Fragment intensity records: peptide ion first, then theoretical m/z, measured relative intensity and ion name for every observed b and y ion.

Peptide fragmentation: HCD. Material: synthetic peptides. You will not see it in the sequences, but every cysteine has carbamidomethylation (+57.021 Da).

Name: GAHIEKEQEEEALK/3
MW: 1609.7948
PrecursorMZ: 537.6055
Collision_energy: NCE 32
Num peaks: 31
129.066 12 b2
147.113 88 y1
260.197 23 y2
266.125 100 b3
318.677 2 b6 2+
331.234 24 y3
379.209 29 b4
383.198 16 b7 2+
423.714 3 y7 2+
447.227 5 b8 2+
460.277 14 y4
488.235 2 y8 2+
508.251 32 b5
511.749 9 b9 2+
552.283 35 y9 2+
576.270 17 b10 2+
589.319 24 y5
616.804 44 y10 2+
636.346 8 b6
640.791 32 b11 2+
673.346 80 y11 2+
676.310 56 b12 2+
718.362 33 y6
732.852 11 b13 2+
741.875 24 y12 2+
765.389 7 b7
846.420 18 y7
975.463 14 y8
1103.558 5 y9
1232.600 3 y10
1351.612 4 b12

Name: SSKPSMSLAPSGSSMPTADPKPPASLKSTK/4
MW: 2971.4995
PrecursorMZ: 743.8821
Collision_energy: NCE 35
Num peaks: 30
147.113 12 y1
244.129 4 b5 2+
248.160 5 y2
303.166 5 b3
335.193 21 y3
353.165 5 b7 2+
409.707 4 b8 2+
416.250 9 y8 2+
463.287 8 y4
464.777 68 y9 2+
513.291 4 y15 3+
577.351 20 y11 2+
618.292 8 b6
663.404 6 y6
695.361 14 y21 3+
705.324 40 b7
769.433 52 y15 2+
818.408 31 b8
831.493 15 y8
834.953 9 y16 2+
858.437 4 y26 3+
878.469 5 y17 2+
889.445 36 b9
921.985 5 y18 2+
928.546 100 y9
950.496 12 y19 2+
994.012 16 y20 2+
1042.538 22 y21 2+
1153.694 71 y11
1537.858 12 y15

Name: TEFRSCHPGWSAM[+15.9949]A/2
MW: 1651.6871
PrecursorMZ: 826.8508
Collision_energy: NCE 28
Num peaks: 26
231.098 3 b2
237.090 14 y2
308.127 5 y3
395.159 5 y4
459.698 3 b7 2+
508.224 1 b8 2+
534.267 4 b4
536.735 14 b9 2+
621.299 2 b5
629.775 20 b10 2+
638.260 3 y6
638.271 3 y11 2+
673.291 22 b11 2+
708.809 19 b12 2+
711.806 10 y12 2+
735.313 50 y7
781.330 15 b6
782.327 20 b13 2+
872.372 3 y8
918.389 100 b7
1015.441 3 b8
1072.463 8 b9
1119.435 2 y10
1258.542 7 b10
1345.574 1 b11
1416.611 3 b12

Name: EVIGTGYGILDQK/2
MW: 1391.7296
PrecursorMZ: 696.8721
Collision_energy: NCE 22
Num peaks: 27
147.113 5 y1
229.118 53 b2
275.171 16 y2
342.202 22 b3
390.198 23 y3
399.224 7 b4
418.729 1 y7 2+
497.764 5 y9 2+
500.271 9 b5
503.282 27 y4
526.275 11 y10 2+
557.293 4 b6
582.817 100 y11 2+
616.366 4 y5
632.351 3 y12 2+
673.388 35 y6
720.356 6 b7
777.378 4 b8
836.451 18 y7
890.462 9 b9
893.473 59 y8
994.520 22 y9
1003.546 5 b10
1051.542 82 y10
1118.573 5 b11
1164.626 33 y11
1246.631 2 b12

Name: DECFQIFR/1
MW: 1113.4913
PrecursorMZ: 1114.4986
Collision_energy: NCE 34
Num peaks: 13
175.119 67 y1
245.077 13 b2
322.187 17 y2
405.107 100 b3
435.271 11 y3
552.176 36 b4
563.330 9 y4
680.234 36 b5
710.398 10 y5
793.319 16 b6
870.429 39 y6
940.387 2 b7
999.472 91 y7

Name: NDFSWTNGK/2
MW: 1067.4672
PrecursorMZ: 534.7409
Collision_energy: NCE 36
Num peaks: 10
147.113 25 y1
204.134 40 y2
230.077 93 b2
318.177 79 y3
377.146 27 b3
419.225 93 y4
605.304 63 y5
692.336 100 y6
839.405 39 y7
954.432 8 y8

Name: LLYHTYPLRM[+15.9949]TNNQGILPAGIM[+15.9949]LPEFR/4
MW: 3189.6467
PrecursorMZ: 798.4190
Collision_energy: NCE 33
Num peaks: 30
175.119 28 y1
226.119 32 y3 2+
227.175 15 b2
274.645 14 y4 2+
322.187 27 y2
451.230 6 y3
461.247 6 y7 2+
527.298 9 b4
545.277 16 b13 3+
548.283 70 y4
573.802 67 y10 2+
606.970 19 b15 3+
628.345 14 b5
630.344 16 y11 2+
661.367 33 y5
760.390 9 b12 2+
791.409 17 b6
808.402 41 y6
817.411 17 b13 2+
881.441 23 b14 2+
909.951 100 b15 2+
921.486 18 y7
934.479 22 y24 3+
943.993 9 y17 2+
966.493 49 b16 2+
978.508 30 y8
1023.035 26 b17 2+
1049.545 18 y9
1135.591 14 b20 2+
1146.598 56 y10

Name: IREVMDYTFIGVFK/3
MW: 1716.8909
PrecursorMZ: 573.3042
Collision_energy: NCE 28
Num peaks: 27
147.113 12 y1
197.128 2 y3 2+
282.181 3 y5 2+
294.181 25 y2
355.715 7 y6 2+
372.689 12 b6 2+
393.250 5 y3
399.235 5 b3
406.239 5 y7 2+
450.271 67 y4
487.771 2 y8 2+
498.303 30 b4
504.745 15 b8 2+
563.355 75 y5
578.279 2 b9 2+
629.344 24 b5
710.424 99 y6
712.866 4 b12 2+
744.371 100 b6
802.911 4 y13 2+
811.471 60 y7
907.434 46 b7
974.535 12 y8
1008.482 21 b8
1089.562 7 y9
1155.550 15 b9
1325.656 2 b11

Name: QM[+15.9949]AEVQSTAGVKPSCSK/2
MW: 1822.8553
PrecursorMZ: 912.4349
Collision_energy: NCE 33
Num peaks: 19
234.145 6 y2
276.101 20 b2
394.175 15 y3
476.181 14 b4
481.208 6 y4
575.249 7 b5
578.260 100 y5
674.848 8 y13 2+
703.308 9 b6
706.355 45 y6
848.406 9 y16 2+
862.445 33 y8
933.482 19 y9
1034.530 17 y10
1121.562 45 y11
1249.620 42 y12
1348.689 20 y13
1477.732 8 y14
1548.769 20 y15

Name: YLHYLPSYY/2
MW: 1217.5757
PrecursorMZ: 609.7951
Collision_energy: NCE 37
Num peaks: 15
182.081 62 y1
277.155 4 b2
345.145 14 y2
345.684 1 b5 2+
394.211 1 b6 2+
414.214 100 b3
432.177 1 y3
437.727 1 b7 2+
529.229 2 y4
577.277 28 b4
642.313 1 y5
690.361 16 b5
787.414 1 b6
874.446 1 b7
1037.509 1 b8

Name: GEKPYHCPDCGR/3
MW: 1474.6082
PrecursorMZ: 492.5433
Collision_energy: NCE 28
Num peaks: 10
187.071 16 b2
382.644 23 y6 2+
392.171 18 y3
436.690 38 b7 2+
451.174 23 y7 2+
581.232 100 y9 2+
604.251 85 y5
645.279 46 y10 2+
712.341 33 b6
764.281 24 y6

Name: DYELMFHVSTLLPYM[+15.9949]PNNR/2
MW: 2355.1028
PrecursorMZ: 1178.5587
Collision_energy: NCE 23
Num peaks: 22
175.119 4 y1
500.258 19 y4
521.224 4 b4
647.293 3 y5
779.396 6 y13 2+
799.333 5 b6
852.930 12 y14 2+
907.409 100 y7
918.450 10 y15 2+
936.392 22 b7
974.992 12 y16 2+
1020.493 26 y8
1035.460 42 b8
1039.514 4 y17 2+
1121.045 16 y18 2+
1122.492 5 b9
1133.577 5 y9
1321.657 27 y11
1336.624 18 b11
1420.725 10 y12
1449.708 60 b12
1557.784 4 y13

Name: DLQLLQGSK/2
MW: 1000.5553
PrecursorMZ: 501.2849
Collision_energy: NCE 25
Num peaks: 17
147.113 7 y1
229.118 50 b2
234.145 3 y2
266.658 2 y5 2+
291.166 29 y3
357.177 44 b3
387.229 38 y7 2+
419.225 26 y4
443.771 6 y8 2+
470.261 21 b4
532.309 58 y5
583.345 9 b5
645.393 100 y6
711.404 1 b6
768.425 1 b7
773.452 93 y7
855.457 1 b8